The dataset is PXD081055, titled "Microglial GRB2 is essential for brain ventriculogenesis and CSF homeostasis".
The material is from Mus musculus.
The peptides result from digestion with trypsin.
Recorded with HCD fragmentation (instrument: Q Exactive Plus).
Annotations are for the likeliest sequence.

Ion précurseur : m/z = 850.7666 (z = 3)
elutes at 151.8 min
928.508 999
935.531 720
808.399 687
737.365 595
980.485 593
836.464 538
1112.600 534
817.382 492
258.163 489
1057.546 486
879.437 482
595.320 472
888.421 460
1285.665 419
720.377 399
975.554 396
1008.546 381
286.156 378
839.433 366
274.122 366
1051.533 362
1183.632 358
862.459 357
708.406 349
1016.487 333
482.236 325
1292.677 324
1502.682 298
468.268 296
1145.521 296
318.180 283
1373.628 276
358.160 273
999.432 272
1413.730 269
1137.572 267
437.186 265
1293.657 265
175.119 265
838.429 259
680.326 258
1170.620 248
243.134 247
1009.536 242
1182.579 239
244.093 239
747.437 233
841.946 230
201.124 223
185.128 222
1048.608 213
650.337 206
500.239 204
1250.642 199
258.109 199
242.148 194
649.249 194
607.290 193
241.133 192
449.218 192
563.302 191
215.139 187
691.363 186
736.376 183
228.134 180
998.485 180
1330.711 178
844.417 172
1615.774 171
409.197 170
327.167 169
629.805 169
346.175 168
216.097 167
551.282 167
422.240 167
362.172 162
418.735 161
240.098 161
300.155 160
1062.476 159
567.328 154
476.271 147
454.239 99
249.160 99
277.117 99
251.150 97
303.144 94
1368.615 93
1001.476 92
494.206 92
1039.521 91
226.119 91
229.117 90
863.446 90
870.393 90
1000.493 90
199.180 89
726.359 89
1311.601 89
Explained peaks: y3 at 422.24 | y4 at 551.28 | y5 at 680.33 | y6 at 817.38 | y6^2 at 409.20 | y7 at 888.42 | y8 at 1016.49 | y9 at 1145.52 | y10^2 at 629.81 | y11 at 1373.63 | y12 at 1502.68 | y13 at 1615.77 | b5 at 482.24 | b6 at 595.32 | b7 at 708.41 | b8 at 836.46 | b8^2 at 418.74 | b9 at 935.53 | b9^2 at 468.27 | b10 at 1048.61 | b12 at 1292.68 | b3-18 at 226.12 | b4-18 at 327.17 | a5 at 454.24 | a6 at 567.33 | LED internal at 358.16
Assignment: AATTHLLQVLEDLEQAHEEFQK (almost certain)
Monoisotopic mass: 2549.2762 Da
Precursor error: +0.7 ppm
Intensity explained: 29%
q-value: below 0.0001
Protein: RasGAP-activating-like protein 1 (Rasal1, Q9Z268)
Taxon: Mus musculus
Precursor neutral mass: 2549.278 Da
Residues the ladder does not order: A1-H5, F20-K22
Likely interfering peptide: LC[Carbamidomethyl]YVALDFEQEMATAASSSSLEK, charge 3, m/z 850.73; its peaks: b2 at 274.12 | b3 at 437.19 | y4 at 476.27 | y5 at 563.30 | b5 at 607.29 | y6 at 650.34 | b6 at 720.38 | y7 at 737.37 | y9 at 879.44 | y10 at 980.49 | y11 at 1051.53 | b11 at 1368.62